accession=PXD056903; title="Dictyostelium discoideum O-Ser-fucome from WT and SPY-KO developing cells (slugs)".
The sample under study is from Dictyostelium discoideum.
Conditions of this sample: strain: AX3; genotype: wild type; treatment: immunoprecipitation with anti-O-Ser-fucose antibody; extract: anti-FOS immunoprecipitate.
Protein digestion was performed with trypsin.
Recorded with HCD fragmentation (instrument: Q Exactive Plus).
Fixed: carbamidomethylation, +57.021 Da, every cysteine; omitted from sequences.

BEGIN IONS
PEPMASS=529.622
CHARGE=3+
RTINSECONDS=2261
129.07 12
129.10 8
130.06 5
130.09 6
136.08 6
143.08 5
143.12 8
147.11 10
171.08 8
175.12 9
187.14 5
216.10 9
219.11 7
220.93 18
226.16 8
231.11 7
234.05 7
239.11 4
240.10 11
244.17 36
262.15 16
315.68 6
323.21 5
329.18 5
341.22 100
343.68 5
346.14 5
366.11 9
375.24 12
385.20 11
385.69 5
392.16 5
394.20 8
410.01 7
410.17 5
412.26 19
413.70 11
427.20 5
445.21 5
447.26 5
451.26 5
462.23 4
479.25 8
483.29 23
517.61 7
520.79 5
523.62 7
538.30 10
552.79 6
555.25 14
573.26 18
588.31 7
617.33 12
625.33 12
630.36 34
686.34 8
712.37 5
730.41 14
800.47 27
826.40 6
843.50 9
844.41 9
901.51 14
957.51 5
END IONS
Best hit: QQSTQLTGLFAAPPK
Posterior probability: 99%
Mods: none | Elemental formula: C71H115N19O22 | Monoisotopic mass: 1585.8464 Da | Backbone bonds with an ion: 10 of 14 | Order not shown by the fragments: Q1-T4, G8-L9
Fragment annotation:
341.22,y3
244.17,y2
630.36,y6
800.47,y8
483.29,y5
412.26,y4
573.26,b5
901.51,y9
555.25,b5-H2O
240.10,b2-NH3
147.11,y1
216.10,int QS
129.10,y1-H2O
226.16,y2-H2O
523.62,precursor-H2O 3+
219.11,int FA
826.40,b8-H2O
315.68,y6 2+
130.09,y1-NH3
323.21,y3-H2O
143.08,int AA
957.51,b9
427.20,b4-H2O
451.26,y9 2+
445.21,b4
239.11,b2-H2O